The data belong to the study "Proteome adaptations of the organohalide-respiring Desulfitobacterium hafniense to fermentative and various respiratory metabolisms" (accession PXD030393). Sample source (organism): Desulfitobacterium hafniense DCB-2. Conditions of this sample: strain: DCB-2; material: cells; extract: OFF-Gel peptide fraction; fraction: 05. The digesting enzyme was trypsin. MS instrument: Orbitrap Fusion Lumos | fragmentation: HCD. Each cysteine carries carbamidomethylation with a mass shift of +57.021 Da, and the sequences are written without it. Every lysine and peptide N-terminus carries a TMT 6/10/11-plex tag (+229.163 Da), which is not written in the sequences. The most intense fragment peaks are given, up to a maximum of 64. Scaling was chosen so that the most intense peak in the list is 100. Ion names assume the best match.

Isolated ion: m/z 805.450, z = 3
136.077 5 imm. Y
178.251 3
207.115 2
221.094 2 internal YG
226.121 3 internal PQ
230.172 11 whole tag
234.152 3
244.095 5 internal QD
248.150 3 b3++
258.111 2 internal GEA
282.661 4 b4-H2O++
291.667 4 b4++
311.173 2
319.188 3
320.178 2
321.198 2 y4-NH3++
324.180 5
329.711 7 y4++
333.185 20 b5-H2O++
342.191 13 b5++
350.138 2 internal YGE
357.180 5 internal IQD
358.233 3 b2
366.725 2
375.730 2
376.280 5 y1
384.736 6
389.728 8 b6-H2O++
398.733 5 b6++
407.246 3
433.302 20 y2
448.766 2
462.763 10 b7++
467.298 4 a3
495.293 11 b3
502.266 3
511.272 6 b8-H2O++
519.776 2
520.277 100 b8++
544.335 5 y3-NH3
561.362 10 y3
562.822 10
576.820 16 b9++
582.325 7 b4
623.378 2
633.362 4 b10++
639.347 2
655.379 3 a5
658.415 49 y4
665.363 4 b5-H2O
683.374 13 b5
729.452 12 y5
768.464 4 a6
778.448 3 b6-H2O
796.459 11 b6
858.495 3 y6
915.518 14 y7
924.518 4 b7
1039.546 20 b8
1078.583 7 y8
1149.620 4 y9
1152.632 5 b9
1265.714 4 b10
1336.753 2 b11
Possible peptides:
1) AGHSTIQDILAYGEAPQGK	99%
Chemical formula: C101[13C]8H174N26[15N]2O33
Calculated monoisotopic mass: 2413.3007 Da
Matched intensity: 90%
Backbone bonds with an ion: 17 of 18
Protein match: Altronate dehydratase (Dhaf_3275, B8G2E3)
Position in protein: 254-272
Organism: Desulfitobacterium hafniense
Precursor neutral mass: 2413.328 Da
Stretches of unproven order: A1-G2